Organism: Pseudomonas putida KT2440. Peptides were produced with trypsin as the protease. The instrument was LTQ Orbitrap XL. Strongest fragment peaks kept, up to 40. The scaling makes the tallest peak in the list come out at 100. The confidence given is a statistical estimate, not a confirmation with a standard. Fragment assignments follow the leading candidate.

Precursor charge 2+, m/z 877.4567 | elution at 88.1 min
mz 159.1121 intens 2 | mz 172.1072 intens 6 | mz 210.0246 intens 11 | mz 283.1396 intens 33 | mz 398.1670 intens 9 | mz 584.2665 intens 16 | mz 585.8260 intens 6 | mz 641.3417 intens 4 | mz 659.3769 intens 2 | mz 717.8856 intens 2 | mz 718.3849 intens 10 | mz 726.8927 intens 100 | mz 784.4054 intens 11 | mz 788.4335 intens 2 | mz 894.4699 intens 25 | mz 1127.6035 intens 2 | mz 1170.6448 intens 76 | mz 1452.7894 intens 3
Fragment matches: 159.1121 a2, 283.1396 internal PGQ, 398.1670 internal DPGQ, 584.2665 b6, 585.8260 y10 2+, 641.3417 y11-NH3 2+, 659.3769 y5, 717.8856 y13-H2O 2+, 718.3849 y13-NH3 2+, 726.8927 y13 2+, 784.4054 y14 2+, 1170.6448 y10, 1452.7894 y13
Proposed sequence: SVDPGQPATLELNREK
Chance of being right: 0.90
Mods: none
Elemental formula: C74H124N22O27
Calculated monoisotopic mass: 1752.9006 Da
Backbone bonds with an ion: 4 of 15
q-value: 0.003
Measured neutral mass: 1752.899 Da
Stretches of unproven order: S1-V2, P4-Q6, P7-E11, L12-K16